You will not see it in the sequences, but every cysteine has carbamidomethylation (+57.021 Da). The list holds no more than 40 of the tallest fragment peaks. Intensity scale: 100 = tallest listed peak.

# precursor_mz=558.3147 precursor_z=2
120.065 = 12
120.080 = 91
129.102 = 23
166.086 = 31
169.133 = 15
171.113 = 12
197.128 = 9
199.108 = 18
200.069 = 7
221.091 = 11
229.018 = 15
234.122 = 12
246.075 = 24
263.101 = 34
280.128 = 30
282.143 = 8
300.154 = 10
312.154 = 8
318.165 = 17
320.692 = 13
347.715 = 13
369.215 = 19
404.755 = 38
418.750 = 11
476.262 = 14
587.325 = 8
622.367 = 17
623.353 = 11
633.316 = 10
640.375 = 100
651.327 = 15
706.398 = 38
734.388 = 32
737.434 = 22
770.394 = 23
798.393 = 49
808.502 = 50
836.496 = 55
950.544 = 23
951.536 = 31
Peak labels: none made
Best candidate: no peptide assigned

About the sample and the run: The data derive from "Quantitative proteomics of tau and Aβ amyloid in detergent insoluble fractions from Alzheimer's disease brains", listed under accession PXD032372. Sample origin: Homo sapiens. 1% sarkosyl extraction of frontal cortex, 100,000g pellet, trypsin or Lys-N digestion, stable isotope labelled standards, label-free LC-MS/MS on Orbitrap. Conditions of this sample: material: frontal cortex; clinical group: Alzheimer's disease. For digestion, Lys-N was used. The spectra come from Orbitrap Eclipse, and fragmentation was by HCD.